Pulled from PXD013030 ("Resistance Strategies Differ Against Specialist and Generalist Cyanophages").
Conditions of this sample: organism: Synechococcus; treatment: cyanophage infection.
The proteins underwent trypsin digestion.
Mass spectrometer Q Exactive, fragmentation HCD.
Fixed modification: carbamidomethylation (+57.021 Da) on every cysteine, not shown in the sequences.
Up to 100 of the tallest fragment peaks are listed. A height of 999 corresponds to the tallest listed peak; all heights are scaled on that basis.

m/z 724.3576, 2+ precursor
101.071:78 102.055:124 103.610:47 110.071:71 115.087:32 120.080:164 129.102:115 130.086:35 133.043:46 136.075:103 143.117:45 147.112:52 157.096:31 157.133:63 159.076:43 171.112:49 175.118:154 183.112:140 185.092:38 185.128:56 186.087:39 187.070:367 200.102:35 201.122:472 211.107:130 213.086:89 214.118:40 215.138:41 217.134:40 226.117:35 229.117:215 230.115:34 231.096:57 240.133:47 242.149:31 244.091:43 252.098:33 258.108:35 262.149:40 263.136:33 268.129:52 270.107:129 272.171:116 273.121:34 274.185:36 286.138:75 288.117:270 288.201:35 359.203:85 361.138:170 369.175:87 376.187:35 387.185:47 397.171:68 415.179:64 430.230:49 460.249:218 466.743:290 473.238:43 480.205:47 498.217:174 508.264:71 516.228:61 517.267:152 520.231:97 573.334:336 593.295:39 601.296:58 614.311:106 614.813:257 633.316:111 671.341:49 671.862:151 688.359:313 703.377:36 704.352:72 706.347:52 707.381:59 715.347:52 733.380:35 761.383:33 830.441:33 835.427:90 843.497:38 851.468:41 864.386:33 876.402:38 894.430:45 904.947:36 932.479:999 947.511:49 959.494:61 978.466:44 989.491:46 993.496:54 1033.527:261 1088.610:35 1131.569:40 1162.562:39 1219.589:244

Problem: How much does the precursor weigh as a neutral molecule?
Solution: Neutral mass = 2 × (m/z − 1.00728) = 1446.701 Da.

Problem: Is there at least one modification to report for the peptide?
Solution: Yes. To report: deamidation on N8.

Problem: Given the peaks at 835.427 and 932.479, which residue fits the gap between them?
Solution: The peaks are 97.052 apart, matching proline (P) with residue mass 97.053.

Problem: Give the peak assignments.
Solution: y1 +R = 175.118 | y2 +P = 272.171 | y3 +S = 359.203 | y4 +T = 460.249 | y5 +L = 573.334 | y6 +N(deam) = 688.359 | y7 +F = 835.427 | y8 +P = 932.479 | y8 2+ = 466.743 | y9 +T = 1033.527 | y9 2+ = 517.267 | y10 +E = 1162.562 | y11 +G = 1219.589 | b2 +EV = 229.117 | b3 +G = 286.138 | b4 +E = 415.179 | b5 +T = 516.228 | y9-H2O 2+ = 508.264 | y11-H2O 2+ = 601.296 | b2-H2O = 211.107 | b3-H2O = 268.129 | b4-H2O = 397.171 | b5-H2O = 498.217 | a1 = 102.055 | a2 = 201.122 | a4 = 387.185 | p-H2O 2+ = 715.347 | int. VG-CO = 129.102 | int. VG = 157.096 | int. GE-CO = 159.076 | int. SP = 185.092 | int. GE = 187.070 | int. ET-H2O = 213.086 | int. LT = 215.138 | int. ET = 231.096 | int. GET-H2O = 270.107 | int. GET = 288.117 | int. FN(deam)L = 376.187 | int. PFN(deam)L = 473.238 | Imm-F = 120.080

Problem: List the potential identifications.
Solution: EVGETPFN(deam)LTSPR, probability 0.99

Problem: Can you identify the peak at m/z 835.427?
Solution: m/z 835.427 is labelled y7, which refers to the last 7 residues (FNLTSPR), charge 1+.

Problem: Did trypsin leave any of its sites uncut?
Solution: Missed cleavages: none.

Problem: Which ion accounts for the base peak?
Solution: It is y8 at m/z 932.479: the last 8 residues (PFNLTSPR), charge 1+.